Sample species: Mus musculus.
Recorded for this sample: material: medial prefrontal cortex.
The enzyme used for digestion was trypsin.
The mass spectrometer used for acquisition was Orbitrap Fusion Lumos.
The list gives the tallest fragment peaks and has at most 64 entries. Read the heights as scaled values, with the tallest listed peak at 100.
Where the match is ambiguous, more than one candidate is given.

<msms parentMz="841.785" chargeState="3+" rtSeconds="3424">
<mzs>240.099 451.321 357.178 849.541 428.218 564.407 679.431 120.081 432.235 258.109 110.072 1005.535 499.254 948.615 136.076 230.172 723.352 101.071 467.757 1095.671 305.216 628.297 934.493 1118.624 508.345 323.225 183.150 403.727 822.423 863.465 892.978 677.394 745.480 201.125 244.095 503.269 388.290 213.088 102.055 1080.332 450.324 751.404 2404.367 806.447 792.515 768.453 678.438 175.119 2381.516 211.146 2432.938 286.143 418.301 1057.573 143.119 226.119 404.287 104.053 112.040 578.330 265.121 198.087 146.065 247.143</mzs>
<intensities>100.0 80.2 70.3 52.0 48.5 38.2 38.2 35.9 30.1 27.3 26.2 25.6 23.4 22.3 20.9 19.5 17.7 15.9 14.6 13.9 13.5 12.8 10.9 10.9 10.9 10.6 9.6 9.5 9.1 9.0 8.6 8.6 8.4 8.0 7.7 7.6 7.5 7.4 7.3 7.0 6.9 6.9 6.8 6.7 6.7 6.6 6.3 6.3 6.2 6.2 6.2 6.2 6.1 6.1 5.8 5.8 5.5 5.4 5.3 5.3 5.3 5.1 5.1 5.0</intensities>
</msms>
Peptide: [+42.0106]-SQVAAESTAGLDQQFVGLDLK[+304.2071] (confidence 0.99)
PTMs: acetylation on the N-terminus and a TMTpro tag on K21
Formula: C104[13C]7H180N26[15N]2O38
Calculated monoisotopic mass: 2522.3189 Da
Bond coverage: 12 of 20
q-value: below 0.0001
Protein match: ATP-dependent RNA helicase DDX3Y (Ddx3y, Q62095)
Species: Mus musculus
Stretches of unproven order: S1-Q2, S7-Q14
Peak identities:
ion	m/z
imm(Q)	101.071
a1	102.055
imm(F)	120.081
b2-H2O	240.099
int(DQ)	244.095
int(FV)	247.143
b2	258.109
int(GLD)	286.143
cleaved tag	305.216
b3	357.178
b4	428.218
y1	451.321
b5	499.254
y2	564.407
b6	628.297
y3	679.431
y4	792.515
y5	849.541
y6	948.615
y7	1095.671